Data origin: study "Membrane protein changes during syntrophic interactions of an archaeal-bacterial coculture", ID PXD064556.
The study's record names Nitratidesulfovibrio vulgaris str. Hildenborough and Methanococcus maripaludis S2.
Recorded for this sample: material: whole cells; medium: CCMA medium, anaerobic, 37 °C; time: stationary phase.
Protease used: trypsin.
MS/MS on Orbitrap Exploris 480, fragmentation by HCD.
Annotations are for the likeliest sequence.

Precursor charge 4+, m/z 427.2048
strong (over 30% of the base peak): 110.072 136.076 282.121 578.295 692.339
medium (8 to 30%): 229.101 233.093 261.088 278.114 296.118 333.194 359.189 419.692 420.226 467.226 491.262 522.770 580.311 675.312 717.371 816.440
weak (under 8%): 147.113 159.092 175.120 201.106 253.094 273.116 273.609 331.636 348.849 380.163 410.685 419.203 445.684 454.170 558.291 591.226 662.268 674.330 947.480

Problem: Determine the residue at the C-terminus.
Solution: R, arginine.

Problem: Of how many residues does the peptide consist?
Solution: 14 residues.

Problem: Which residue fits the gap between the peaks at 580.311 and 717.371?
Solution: Gap of 137.060 observed, consistent with residue mass 137.059 for histidine (H).

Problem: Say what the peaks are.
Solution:
175.120 → y1
467.226 → y3
580.311 → y4
717.371 → y5
359.189 → y5^2
816.440 → y6
947.480 → y7
522.770 → y8^2
348.849 → y8^3
558.291 → y9^2
253.094 → b2
454.170 → b4
591.226 → b5
296.118 → b5^2
662.268 → b6
331.636 → b6^2
380.163 → b7^2
445.684 → b8^2
201.106 → int(PM-28)
229.101 → int(PM)
110.072 → Imm-H
136.076 → Imm-Y

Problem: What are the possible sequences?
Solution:
1) DHNSHAPMVHIYER - near certain, 99%

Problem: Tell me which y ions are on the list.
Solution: y1, y3, y4, y5, y6, y7, y8 and y9.

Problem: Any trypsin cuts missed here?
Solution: Zero.